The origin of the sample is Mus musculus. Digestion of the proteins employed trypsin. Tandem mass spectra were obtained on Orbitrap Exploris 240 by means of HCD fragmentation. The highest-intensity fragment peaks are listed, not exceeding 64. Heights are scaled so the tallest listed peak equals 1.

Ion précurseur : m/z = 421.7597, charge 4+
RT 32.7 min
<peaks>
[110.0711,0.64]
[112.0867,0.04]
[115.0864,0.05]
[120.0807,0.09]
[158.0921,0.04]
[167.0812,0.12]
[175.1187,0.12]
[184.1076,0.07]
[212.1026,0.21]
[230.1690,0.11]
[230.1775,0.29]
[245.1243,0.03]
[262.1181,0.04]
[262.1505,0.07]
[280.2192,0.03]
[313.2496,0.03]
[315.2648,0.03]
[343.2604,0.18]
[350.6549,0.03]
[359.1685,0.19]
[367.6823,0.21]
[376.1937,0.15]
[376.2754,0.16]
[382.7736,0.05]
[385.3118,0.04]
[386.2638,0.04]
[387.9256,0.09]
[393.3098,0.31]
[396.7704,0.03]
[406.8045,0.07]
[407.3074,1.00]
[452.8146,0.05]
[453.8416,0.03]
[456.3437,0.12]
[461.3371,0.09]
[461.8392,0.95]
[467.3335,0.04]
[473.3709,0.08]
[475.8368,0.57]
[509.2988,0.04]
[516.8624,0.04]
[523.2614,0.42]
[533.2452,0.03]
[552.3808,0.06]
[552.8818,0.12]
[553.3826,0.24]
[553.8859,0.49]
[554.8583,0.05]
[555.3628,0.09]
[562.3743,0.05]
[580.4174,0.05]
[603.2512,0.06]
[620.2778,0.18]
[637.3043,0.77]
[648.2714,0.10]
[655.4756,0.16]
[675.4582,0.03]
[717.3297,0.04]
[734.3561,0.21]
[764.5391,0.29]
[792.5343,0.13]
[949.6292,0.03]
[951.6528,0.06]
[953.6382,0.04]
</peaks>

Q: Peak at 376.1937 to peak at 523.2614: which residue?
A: The gap amounts to 147.0677; the matching residue is phenylalanine (F) at residue mass 147.0684.

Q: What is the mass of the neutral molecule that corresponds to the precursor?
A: The m/z less the proton mass (1.00728), all multiplied by 4, is 1683.010 Da.

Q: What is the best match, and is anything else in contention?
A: (+229.16)-IIK(+229.16)HPNFNSR (prob. 90%)

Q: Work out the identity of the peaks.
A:
  175.1187 y1
  262.1505 y2
  376.1937 y3
  523.2614 y4
  637.3043 y5
  734.3561 y6
  367.6823 y6 2+
  387.9256 b6 3+
  158.0921 y1-NH3
  245.1243 y2-NH3
  359.1685 y3-NH3
  620.2778 y5-NH3
  717.3297 y6-NH3
  184.1076 internal PN-CO
  212.1026 internal PN
  262.1181 internal NF
  110.0711 H immonium
  112.0867 R-NH3 immonium
  120.0807 F immonium
  230.1690 whole tag

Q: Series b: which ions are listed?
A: b6.